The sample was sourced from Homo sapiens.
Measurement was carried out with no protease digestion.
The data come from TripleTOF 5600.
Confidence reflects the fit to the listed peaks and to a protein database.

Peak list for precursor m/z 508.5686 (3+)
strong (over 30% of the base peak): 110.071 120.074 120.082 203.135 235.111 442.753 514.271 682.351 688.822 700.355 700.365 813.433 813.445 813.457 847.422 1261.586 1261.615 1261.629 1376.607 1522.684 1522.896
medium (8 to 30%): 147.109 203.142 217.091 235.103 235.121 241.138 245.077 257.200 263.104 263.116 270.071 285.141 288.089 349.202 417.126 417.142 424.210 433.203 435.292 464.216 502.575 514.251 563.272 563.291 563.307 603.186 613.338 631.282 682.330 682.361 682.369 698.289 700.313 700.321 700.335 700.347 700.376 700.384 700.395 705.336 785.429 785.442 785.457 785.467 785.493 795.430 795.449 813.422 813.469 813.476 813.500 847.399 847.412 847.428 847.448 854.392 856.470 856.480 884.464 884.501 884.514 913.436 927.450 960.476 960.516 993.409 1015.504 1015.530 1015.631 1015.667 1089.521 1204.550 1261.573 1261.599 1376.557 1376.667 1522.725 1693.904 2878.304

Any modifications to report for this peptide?
None to report.

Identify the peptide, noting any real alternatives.
FDGDEIFHVDMAK
ID confidence: 0.99

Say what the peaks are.
110.071 imm H, 120.082 imm F, 147.109 y1+, 235.111 a2+, 263.104 b2+, 349.202 y3+, 417.126 internal DGDE, 417.142 b4-H2O+, 424.210 y7++, 464.216 y4+, 502.575 precursor-H2O+++, 563.291 y5+, 631.282 y11++, 682.330 y6-H2O+, 688.822 y12++, 700.347 y6+, 847.412 y7+, 960.516 y8+, 1089.521 y9+, 1204.550 y10+, 1261.586 y11+, 1376.607 y12+

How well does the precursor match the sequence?
The calculated m/z is 508.5660, so the error is +5.1 ppm.

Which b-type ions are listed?
b2.

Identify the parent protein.
HLA class II histocompatibility antigen, DR alpha chain (HLA-DRA, P01903), residues 51 to 63.

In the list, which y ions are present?
y1, y3, y4, y5, y6, y7, y8, y9, y10, y11 and y12.